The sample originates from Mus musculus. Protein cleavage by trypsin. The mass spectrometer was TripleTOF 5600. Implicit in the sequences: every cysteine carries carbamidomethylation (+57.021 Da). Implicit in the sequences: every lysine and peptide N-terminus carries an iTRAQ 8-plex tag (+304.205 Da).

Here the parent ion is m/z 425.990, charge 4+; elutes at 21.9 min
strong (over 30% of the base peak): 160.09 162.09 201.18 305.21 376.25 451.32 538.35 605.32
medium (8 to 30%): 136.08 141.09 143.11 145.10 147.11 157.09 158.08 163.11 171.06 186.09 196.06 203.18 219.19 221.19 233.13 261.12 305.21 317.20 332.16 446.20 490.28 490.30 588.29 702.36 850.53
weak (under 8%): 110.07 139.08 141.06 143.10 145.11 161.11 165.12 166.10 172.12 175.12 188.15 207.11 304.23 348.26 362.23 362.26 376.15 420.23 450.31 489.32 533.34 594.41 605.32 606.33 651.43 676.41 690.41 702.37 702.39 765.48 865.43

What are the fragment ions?
136.08  immonium Y
305.21  cleaved tag
332.16  PYA internal
348.26  a1
376.25  b1
446.20  PYAN internal
451.32  y1
490.28  b2
538.35  y2
588.29  b3-NH3
605.32  b3
606.33  y8^2
651.43  y3
702.37  b4
765.48  y4
865.43  b5

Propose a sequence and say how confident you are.
ANDPYANLSK
Conf.: 99%

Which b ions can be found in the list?
b1, b2, b3, b4 and b5.